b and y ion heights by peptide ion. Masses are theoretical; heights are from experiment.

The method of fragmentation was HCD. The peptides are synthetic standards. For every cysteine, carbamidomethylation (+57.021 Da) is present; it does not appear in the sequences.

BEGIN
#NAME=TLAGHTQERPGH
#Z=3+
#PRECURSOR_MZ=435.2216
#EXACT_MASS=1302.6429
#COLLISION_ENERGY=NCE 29
          m/z    intensidad    asignación
      156.077            60            y1
      215.139           190            b2
      310.151           140            y3
      412.704            50          y7++
      481.234           300          y8++
      509.744           220          y9++
      545.263          1000         y10++
      595.295           130            y5
      601.805           140         y11++
      723.353           160            y6
      824.401           440            y7
END

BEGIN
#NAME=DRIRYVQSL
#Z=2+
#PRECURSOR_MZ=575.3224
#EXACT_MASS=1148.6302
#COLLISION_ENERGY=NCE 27
          m/z    intensidad    asignación
      132.102            50            y1
      219.134           110            y2
      272.135            20            b2
      347.193            40            y3
      402.230            40          b6++
      466.259            50          b7++
      509.775           110          b8++
      517.809          1000          y8++
      803.452            30            b6
      878.509            70            y7
END

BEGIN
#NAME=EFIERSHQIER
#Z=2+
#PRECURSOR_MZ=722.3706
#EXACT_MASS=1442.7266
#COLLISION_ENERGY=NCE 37
          m/z    intensidad    asignación
      175.119          1000            y1
      277.118           450            b2
      304.162           170            y2
      450.222           100          b7++
      463.252           290          y7++
      514.251           300          b8++
      545.304           150            y4
      657.849           190         y10++
      682.363           250            y5
      769.395           480            y6
      899.437           280            b7
     1027.496           140            b8
     1269.622           140           b10
END

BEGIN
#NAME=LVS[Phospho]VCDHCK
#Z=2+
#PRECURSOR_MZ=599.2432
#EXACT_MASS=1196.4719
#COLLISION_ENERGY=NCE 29
          m/z    intensidad    asignación
      147.113           160            y1
      213.160           420            b2
      307.143           370            y2
      360.134            50          y5++
      380.158           130            b3
      493.167           280          y7++
      542.701            60          y8++
      559.229           170            y4
      719.260          1000            y5
      818.328           400            y6
      985.327           590            y7
END

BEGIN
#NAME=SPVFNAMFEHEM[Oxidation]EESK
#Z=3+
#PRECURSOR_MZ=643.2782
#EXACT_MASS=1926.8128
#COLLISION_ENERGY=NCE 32
          m/z    intensidad    asignación
      147.113           200            y1
      185.092           650            b2
      234.145           470            y2
      284.160           340            b3
      363.187            60            y3
      431.229            90            b4
      453.187           130          y7++
      492.230            50            y4
      517.708            40          y8++
      591.243           110          y9++
      616.309            50            b6
      639.265            80            y5
      656.763           210         y10++
      692.281           270         y11++
      749.303           440         y12++
      768.308           100            y6
      822.837          1000         y13++
      872.371           330         y14++
      905.367           250            y7
     1034.410           190            y8
     1181.478           220            y9
     1312.518           120           y10
     1383.556            80           y11
     1497.599            50           y12
END

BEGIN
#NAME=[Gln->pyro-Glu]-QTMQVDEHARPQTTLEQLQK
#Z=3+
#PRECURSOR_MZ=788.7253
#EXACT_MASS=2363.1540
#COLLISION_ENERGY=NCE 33
          m/z    intensidad    asignación
      147.113           640            y1
      213.087            70            b2
      275.171           550            y2
      344.127          1000            b3
      388.255           430            y3
      472.186           900            b4
      516.314           200            y4
      571.254           270            b5
      590.264           130         b10++
      593.327            60         y10++
      645.357           170            y5
      671.378           190         y11++
      686.281            70            b6
      706.896           310         y12++
      775.426           460         y13++
      803.868           150         b14++
      839.947           350         y14++
      859.488            40            y7
      860.410           170         b15++
      897.461           910         y15++
      924.931           520         b16++
      946.995           480         y16++
      952.383           110            b8
      960.536            70            y8
      988.960           270         b17++
     1011.024            70         y17++
     1045.502            50         b18++
     1179.521           160           b10
     1185.647           130           y10
END

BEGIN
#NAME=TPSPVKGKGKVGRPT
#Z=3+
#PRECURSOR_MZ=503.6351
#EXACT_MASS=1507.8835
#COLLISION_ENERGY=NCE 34
          m/z    intensidad    asignación
      199.108           250            b2
      217.118            50            y2
      286.140            80            b3
      329.206            20          y6++
      357.716            40          y7++
      421.764            20          y8++
      430.241           170            y4
      450.275            70          y9++
      490.798            30         b10++
      514.322           310         y10++
      529.309           240            y5
      563.856           130         y11++
      568.843            10         b12++
      612.383          1000         y12++
      646.893            90         b13++
      655.899           770         y13++
      657.404            50            y6
      704.425           150         y14++
      714.426           190            y7
      795.472            10            b8
      842.521            30            y8
      899.542           160            y9
     1027.637            40           y10
END

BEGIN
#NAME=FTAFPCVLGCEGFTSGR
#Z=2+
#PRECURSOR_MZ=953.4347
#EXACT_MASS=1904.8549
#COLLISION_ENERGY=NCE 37
          m/z    intensidad    asignación
      175.119            82            y1
      232.140            31            y2
      249.123           155            b2
      319.172            72            y3
      320.160           103            b3
      420.220            82            y4
      567.289            52            y5
      624.310           289            y6
      753.353           113            y7
      913.383           124            y8
      970.405           639            y9
     1083.489           629           y10
     1182.557           247           y11
     1342.588           206           y12
     1439.641          1000           y13
     1586.709            62           y14
END

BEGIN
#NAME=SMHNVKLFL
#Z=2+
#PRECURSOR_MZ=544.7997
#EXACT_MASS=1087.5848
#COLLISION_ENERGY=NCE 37
          m/z    intensidad    asignación
      132.102           240            y1
      219.080            60            b2
      279.170           680            y2
      349.176            50          b6++
      356.139           630            b3
      405.718           100          b7++
      435.763           220          y7++
      470.182          1000            b4
      501.284            30          y8++
      520.349           130            y4
      569.250           830            b5
      619.418            50            y5
      697.345           140            b6
      733.461            80            y6
      810.429           150            b7
      870.520            50            y7
END

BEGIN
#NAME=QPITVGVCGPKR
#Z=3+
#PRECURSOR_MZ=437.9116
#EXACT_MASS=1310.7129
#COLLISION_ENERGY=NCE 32
          m/z    intensidad    asignación
      175.119           290            y1
      200.637            40          y3++
      226.119            30            b2
      229.148            90          y4++
      303.214            20            y2
      309.163           500          y5++
      339.203            20            b3
      358.697           140          y6++
      387.208           880          y7++
      400.267           170            y3
      436.742           380          y8++
      457.288           670            y4
      487.266           300          y9++
      543.808            80         y10++
      569.308            20         b11++
      592.334            10         y11++
      617.319          1000            y5
      716.387            90            y6
      773.409           620            y7
      872.477           100            y8
      973.525            50            y9
END